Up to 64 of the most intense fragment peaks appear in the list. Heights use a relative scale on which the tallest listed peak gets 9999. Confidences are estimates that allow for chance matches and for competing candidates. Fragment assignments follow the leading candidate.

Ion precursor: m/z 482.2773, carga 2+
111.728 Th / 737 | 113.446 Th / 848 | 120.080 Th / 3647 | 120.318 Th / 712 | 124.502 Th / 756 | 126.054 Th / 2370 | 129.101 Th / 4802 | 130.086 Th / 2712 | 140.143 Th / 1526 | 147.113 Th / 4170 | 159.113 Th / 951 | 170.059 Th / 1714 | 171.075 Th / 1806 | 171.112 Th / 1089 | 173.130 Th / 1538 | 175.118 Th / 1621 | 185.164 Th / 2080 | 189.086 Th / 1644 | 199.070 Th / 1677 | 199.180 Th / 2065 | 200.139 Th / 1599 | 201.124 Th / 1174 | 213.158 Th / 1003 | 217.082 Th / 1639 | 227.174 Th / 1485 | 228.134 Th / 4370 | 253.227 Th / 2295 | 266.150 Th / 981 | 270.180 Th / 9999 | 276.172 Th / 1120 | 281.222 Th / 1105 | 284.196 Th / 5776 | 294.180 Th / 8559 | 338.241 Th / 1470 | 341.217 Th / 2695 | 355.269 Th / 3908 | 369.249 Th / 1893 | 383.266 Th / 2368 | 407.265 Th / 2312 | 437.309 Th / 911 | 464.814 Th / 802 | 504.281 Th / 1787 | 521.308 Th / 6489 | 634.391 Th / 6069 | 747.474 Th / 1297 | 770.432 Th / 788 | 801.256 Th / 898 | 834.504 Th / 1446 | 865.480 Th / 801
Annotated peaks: imm(F) at 120.08, y1-H2O at 129.10, y1-NH3 at 130.09, y1 at 147.11, a2 at 189.09, b2-H2O at 199.07, b2 at 217.08, y2-H2O at 276.17, y2 at 294.18, LLN internal at 341.22, y3 at 407.27, y4-NH3 at 504.28, y4 at 521.31, y5 at 634.39, y6 at 747.47, y7 at 834.50
Call: ESLLNIFK (very strong)
Elemental formula: C45H74N10O13; Precursor error: -3.8 ppm; Bonds covered: 7 of 7; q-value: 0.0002

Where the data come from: Digestion was done with trypsin. The peptide ions were fragmented by HCD; the mass spectrometer was Orbitrap Exploris 480.